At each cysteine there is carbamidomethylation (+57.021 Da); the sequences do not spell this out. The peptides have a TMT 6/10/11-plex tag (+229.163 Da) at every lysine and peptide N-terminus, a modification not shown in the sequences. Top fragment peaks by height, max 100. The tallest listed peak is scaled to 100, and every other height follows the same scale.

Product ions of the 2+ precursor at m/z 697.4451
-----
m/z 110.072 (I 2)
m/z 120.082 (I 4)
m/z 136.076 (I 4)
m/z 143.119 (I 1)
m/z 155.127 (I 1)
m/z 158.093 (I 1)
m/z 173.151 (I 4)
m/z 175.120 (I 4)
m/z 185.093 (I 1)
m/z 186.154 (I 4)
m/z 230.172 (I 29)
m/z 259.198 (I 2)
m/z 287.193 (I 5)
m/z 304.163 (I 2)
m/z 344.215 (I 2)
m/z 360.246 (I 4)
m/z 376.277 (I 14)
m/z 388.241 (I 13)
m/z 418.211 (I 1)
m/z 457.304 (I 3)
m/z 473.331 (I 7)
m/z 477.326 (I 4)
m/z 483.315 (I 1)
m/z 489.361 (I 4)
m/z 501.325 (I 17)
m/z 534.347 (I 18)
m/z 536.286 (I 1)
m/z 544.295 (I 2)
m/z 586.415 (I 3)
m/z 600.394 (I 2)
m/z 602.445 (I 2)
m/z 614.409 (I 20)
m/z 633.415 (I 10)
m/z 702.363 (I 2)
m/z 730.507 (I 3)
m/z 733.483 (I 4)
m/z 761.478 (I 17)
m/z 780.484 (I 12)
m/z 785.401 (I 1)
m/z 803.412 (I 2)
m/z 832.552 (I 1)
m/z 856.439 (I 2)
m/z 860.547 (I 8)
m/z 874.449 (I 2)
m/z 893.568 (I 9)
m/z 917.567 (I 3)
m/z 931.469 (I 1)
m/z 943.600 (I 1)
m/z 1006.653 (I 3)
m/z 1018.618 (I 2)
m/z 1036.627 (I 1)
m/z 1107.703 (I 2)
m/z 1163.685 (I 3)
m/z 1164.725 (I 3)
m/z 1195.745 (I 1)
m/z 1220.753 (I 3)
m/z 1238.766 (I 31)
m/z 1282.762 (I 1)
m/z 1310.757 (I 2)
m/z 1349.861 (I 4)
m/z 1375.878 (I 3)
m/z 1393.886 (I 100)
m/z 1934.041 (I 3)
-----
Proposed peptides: {"GTILFVGTK": 0.99}
Calculated mass: 1392.8746 Da
Error: +0.7 ppm
Explained intensity: 74%
Backbone bonds with an ion: 8 of 8
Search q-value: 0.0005
From protein: Small ribosomal subunit protein uS2 (rpsB, Q0KA16)
Observed mass: 1392.876 Da
Fragment ions:
376.277,y1
477.326,y2
534.347,y3
633.415,y4
780.484,y5
893.568,y6
1006.653,y7
1107.703,y8
287.193,b1
388.241,b2
501.325,b3
614.409,b4
761.478,b5
860.547,b6
917.567,b7
1018.618,b8
483.315,b3-H2O
259.198,a1
360.246,a2
473.331,a3
586.415,a4
733.483,a5
832.552,a6
1393.886,parent
120.082,imm F
230.172,tag ion

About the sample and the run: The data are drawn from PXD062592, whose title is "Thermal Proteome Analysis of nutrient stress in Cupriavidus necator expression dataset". Sample source (organism): Cupriavidus necator H16. Experimental condition: strain: H16; material: cells. Cleaved with trypsin. For these measurements the instrument was Q Exactive. Where isotope peaks gave a fragment's charge, it was converted to its singly charged m/z.